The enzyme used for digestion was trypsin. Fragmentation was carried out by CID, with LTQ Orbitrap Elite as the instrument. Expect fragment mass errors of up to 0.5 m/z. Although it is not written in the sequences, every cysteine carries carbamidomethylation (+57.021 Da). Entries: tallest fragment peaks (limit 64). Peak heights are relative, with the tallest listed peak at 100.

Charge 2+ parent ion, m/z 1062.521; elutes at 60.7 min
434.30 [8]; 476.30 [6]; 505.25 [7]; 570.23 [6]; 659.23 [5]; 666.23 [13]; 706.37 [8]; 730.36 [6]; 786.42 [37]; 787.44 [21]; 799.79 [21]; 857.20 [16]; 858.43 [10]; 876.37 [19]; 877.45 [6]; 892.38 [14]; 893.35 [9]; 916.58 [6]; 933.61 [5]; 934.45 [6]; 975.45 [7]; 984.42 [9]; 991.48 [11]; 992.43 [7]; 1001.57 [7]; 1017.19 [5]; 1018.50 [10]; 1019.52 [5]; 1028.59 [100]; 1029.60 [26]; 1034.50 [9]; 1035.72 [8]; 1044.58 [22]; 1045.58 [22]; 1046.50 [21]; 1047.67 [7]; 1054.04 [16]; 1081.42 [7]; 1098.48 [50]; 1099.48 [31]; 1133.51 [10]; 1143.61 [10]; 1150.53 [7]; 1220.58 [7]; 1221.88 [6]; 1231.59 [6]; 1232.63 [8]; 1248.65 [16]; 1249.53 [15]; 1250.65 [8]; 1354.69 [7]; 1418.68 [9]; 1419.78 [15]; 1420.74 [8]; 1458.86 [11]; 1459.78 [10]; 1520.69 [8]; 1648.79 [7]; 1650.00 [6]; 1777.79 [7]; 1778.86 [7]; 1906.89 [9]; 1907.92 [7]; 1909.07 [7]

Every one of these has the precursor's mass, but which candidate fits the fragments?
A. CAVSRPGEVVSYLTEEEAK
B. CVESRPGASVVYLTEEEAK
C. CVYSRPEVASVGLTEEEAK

Result: C, CVYSRPEVASVGLTEEEAK. Matched ions (b and y): 7 for A, 9 for B and 16 for C.

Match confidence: 0.99
Ion assignments:
y4 476.30
b5 666.23
y6 706.37
y8 876.37
y8+i 877.45
b7 892.38
b7+i 893.35
y9 975.45
b8 991.48
b8+i 992.43
a9 1034.50
b9-H2O or y10-H2O 1044.58
y11 1133.51
a11 1220.58
b11-NH3 1231.59
y12 1232.63
b11 1248.65
b11+i 1249.53
b13 1418.68
y14 1458.86
y14+i 1459.78
b15 1648.79
b16 1777.79
b16+i 1778.86
b17 1906.89
b17+i 1907.92